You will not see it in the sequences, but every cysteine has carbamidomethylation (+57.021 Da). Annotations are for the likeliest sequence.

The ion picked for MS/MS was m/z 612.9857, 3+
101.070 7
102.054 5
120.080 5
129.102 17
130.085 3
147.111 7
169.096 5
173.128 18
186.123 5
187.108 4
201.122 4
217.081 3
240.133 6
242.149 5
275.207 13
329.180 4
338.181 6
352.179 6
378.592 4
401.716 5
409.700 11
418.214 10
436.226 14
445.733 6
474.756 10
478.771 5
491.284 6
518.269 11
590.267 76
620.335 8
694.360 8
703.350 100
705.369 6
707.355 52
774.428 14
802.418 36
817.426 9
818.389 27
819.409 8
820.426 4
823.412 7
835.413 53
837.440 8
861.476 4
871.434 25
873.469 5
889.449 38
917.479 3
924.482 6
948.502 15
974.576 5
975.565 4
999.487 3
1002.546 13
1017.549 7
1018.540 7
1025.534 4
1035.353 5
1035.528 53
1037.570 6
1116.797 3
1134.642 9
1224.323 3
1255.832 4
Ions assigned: y1 (147.111), y2 (275.207), y4 (491.284), y6 (707.355), y7 (835.413), y8 (948.502), y8²⁺ (474.756), y9 (1035.528), y9²⁺ (518.269), b3 (418.214), b5 (590.267), b6 (703.350), b6²⁺ (352.179), b7 (802.418), b7²⁺ (401.716), b8 (889.449), b9 (1002.546), y1-H2O (129.102), y1-NH3 (130.085), y7-NH3 (818.389), y7-NH3²⁺ (409.700), b8-H2O (871.434), b8-H2O²⁺ (436.226), a7 (774.428), internal VS-H2O (169.096), internal SI-CO (173.128), internal VS (187.108), internal SI (201.122), internal SE (217.081), internal IQ (242.149), internal SIQ (329.180), Q immonium (101.070), E immonium (102.054), F immonium (120.080)
ID: RNFGDLVSIQSESEKK
Match confidence: 99%
Calculated mass: 1835.9377 Da; Intensity explained: 80%; Protein: Macrophage mannose receptor 1 (MRC1, P22897); Protein positions: 830-845; Taxon: Homo sapiens; Neutral mass: 1835.935 Da

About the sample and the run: Organism(s): Homo sapiens. Proteins were proteolysed with trypsin. The fragmentation method was HCD.